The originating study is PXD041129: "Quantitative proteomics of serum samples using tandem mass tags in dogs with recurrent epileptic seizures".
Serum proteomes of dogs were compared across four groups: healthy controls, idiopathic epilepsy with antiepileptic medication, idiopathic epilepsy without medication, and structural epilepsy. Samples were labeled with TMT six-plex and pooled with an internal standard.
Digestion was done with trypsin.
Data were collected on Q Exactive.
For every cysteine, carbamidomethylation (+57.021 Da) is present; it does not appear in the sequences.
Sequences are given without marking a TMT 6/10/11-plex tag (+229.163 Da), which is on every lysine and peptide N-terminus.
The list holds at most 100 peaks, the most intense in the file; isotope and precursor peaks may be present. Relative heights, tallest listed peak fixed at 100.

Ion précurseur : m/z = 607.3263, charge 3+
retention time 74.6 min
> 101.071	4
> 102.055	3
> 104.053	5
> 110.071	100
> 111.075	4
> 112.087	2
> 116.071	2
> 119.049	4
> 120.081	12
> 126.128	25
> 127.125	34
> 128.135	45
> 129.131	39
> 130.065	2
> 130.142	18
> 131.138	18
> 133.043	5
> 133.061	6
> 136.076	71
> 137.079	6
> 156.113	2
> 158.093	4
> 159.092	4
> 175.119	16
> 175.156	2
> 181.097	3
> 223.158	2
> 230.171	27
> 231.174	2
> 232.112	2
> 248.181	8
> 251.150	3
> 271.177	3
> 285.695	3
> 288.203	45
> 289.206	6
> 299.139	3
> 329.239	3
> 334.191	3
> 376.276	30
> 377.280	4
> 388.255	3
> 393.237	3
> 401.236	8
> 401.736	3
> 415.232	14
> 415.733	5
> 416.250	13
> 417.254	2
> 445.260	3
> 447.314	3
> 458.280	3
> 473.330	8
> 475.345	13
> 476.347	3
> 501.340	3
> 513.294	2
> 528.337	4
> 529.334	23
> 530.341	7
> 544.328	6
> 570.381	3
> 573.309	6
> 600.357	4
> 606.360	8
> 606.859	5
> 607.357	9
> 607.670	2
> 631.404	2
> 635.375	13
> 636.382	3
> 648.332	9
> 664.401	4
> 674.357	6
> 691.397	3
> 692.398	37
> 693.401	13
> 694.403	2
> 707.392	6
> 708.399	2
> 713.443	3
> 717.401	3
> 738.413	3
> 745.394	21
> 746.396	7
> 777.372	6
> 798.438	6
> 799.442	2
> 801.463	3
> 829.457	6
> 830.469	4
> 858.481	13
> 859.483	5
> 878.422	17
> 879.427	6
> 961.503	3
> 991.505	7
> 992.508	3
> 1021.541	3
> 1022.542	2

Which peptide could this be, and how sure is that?
WIYHLTEGSTDLR
Estimated probability: 90%

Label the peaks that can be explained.
175.12 y1 | 288.20 y2 | 648.33 y6 | 777.37 y7 | 878.42 y8 | 991.51 y9 | 416.25 b1 | 529.33 b2 | 692.40 b3 | 829.46 b4 | 415.23 b4^2 | 158.09 y1-17 | 271.18 y2-17 | 513.29 b6-18^2 | 388.26 a1 | 501.34 a2 | 664.40 a3 | 801.46 a4 | 223.16 internal HL-28 | 251.15 internal HL | 102.06 Imm-E | 110.07 Imm-H | 112.09 Imm-R-17 | 136.08 Imm-Y | 159.09 Imm-W | 230.17 tag ion | 126.13 tag reporter | 127.13 tag reporter | 128.14 tag reporter | 129.13 tag reporter | 130.14 tag reporter | 131.14 tag reporter | 111.08 Imm-H iso1 | 137.08 Imm-Y iso1 | 231.17 tag ion iso1 | 289.21 y2 iso1 | 415.73 b4^2 iso1 | 417.25 b1 iso1 | 530.34 b2 iso1 | 693.40 b3 iso1 | 694.40 b3 iso2 | 879.43 y8 iso1 | 992.51 y9 iso1

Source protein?
Apolipoprotein M (APOM, A0A8C0MAQ8), residues 100 to 112; the same sequence is also encoded elsewhere (other genes: 1).

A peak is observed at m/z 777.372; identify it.
m/z 777.372 represents y7, namely the last 7 residues (EGSTDLR), charge 1+.

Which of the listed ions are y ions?
y1, y2, y6, y7, y8 and y9.

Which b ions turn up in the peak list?
b1, b2, b3 and b4.